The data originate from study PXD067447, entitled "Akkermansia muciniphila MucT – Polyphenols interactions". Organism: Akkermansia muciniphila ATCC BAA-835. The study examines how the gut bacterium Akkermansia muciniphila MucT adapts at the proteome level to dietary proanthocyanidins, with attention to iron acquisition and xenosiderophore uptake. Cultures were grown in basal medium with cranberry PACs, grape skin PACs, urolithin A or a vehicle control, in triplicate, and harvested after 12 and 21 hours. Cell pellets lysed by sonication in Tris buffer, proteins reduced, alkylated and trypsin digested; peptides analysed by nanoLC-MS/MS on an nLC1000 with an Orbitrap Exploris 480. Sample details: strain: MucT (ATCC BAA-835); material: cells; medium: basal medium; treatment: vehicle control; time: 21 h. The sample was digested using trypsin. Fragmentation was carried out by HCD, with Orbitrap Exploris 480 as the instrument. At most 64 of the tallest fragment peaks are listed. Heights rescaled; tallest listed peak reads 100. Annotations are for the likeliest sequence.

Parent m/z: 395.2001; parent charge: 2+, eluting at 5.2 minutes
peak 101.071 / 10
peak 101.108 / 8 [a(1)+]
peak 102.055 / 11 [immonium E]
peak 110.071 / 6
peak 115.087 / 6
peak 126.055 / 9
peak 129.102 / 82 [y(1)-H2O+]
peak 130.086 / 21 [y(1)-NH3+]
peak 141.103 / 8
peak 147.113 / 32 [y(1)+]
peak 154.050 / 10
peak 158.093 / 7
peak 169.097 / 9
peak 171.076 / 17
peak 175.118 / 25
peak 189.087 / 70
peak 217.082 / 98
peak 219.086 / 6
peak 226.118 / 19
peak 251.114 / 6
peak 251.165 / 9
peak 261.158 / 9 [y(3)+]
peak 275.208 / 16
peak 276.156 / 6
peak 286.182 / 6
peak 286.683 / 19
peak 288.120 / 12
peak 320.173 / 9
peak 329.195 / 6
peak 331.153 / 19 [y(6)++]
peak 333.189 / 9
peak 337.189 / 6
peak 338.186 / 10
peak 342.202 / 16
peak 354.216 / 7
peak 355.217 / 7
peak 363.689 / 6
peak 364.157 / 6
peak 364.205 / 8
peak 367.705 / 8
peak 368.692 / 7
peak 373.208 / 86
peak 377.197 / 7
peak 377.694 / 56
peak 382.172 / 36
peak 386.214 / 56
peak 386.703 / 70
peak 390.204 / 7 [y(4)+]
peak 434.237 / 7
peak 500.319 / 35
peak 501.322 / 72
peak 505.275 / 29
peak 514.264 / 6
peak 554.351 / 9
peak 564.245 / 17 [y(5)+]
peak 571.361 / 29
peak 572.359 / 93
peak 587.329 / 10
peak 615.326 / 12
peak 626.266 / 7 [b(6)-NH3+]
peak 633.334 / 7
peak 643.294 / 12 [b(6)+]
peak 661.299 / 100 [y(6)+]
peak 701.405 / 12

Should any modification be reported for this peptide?
Yes. Present: propionamide on C3.

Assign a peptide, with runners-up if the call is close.
KPC(+71.04)EGGK
Reliability: high

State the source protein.
Protein serine/threonine phosphatase (Amuc_0797, B2UQ96), residues 255 to 261.

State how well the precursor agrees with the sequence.
m/z (calc) = 395.1998; error = +0.7 ppm.

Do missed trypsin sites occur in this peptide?
It has none.

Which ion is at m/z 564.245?
m/z 564.245 corresponds to y(5)+, i.e. the last 5 residues (CEGGK), charge 1+.